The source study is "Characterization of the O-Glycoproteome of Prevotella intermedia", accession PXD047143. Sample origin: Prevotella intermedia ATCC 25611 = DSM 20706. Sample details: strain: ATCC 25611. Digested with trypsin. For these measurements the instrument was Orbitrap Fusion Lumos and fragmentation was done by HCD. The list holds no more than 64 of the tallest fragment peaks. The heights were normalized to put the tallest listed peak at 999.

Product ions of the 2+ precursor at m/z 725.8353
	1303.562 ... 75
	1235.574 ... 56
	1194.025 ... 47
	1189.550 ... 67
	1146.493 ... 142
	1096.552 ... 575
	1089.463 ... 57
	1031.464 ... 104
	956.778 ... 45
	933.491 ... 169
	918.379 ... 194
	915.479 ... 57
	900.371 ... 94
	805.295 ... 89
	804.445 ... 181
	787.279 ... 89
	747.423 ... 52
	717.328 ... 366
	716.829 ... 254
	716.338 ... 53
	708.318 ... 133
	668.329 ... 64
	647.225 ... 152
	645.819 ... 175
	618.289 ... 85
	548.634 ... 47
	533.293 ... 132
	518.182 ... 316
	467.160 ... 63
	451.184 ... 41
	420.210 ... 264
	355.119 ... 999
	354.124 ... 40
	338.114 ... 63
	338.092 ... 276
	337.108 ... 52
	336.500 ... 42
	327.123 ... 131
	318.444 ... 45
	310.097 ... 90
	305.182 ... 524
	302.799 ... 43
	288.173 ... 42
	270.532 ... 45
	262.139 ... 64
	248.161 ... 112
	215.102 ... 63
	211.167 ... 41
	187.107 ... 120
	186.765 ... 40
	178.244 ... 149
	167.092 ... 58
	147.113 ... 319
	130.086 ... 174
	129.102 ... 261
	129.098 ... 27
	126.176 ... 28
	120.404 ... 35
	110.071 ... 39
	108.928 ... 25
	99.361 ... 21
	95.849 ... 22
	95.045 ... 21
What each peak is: 110.071 = imm. H, 129.102 = y1-H2O, 130.086 = y1-NH3, 147.113 = y1, 248.161 = y2, 305.182 = y3, 327.123 = a2, 337.108 = b2-H2O, 355.119 = b2, 420.210 = y4, 451.184 = internal YEGT, 518.182 = b3, 533.293 = y5, 645.819 = y11++, 647.225 = b4, 716.829 = prec-H2O++, 717.328 = prec-NH3++, 747.423 = y7, 787.279 = b6-H2O, 804.445 = y8, 805.295 = b6, 900.371 = b7-H2O, 915.479 = y9-H2O, 918.379 = b7, 933.491 = y9, 1031.464 = b8, 1096.552 = y10, 1146.493 = b9
Assignment: C[Carbamidomethyl]H[Carbamidomethyl]YEGTLIDGTK
Estimated confidence: 0.75